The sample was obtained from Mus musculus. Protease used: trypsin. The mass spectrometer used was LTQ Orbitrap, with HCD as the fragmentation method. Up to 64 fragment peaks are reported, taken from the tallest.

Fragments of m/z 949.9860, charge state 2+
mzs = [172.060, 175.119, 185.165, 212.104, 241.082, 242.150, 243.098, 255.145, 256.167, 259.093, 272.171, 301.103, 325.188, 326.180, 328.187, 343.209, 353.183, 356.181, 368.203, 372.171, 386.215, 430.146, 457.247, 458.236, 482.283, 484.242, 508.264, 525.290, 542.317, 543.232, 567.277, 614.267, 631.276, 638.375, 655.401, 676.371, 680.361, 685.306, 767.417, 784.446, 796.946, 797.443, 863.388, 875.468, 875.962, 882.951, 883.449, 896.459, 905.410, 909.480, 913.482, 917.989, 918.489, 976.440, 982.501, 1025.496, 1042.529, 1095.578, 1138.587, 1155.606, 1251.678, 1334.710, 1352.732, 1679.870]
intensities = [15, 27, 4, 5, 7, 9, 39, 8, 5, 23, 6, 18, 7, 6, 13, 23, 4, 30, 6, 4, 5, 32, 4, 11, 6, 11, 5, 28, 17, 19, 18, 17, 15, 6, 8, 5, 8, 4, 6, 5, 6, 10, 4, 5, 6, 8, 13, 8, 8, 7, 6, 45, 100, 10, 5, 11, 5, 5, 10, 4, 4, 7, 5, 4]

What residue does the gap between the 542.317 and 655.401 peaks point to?
Observed difference: 113.084. Matching residue: leucine or isoleucine (L/I). Residue mass: 113.084.

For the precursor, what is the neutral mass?
Taking the proton mass 1.00728 off the m/z and then multiplying by 2 gives 1897.957 Da.

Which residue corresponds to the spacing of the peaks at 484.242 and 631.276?
With a residue mass of 147.035, methionine (M) with oxidation matches the gap of 147.034.

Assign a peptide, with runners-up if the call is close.
* [Acetyl]-AELQM[Oxidation]LLEEEIPGGRR (prob. 99%)

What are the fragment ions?
175.119 y1, 542.317 y5, 655.401 y6, 784.446 y7, 913.482 y8, 457.247 y8^2+, 1042.529 y9, 1155.606 y10, 243.098 b2, 356.181 b3, 484.242 b4, 631.276 b5, 525.290 y5-17, 638.375 y6-17, 767.417 y7-17, 896.459 y8-17, 1025.496 y9-17, 1138.587 y10-17, 1251.678 y11-17, 567.277 b5-64, 680.361 b6-64, 328.187 a3, 917.989 prec-64^2+, 212.104 int PGG, 325.188 int IPGG, 368.203 int PGGR

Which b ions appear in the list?
b2, b3, b4 and b5.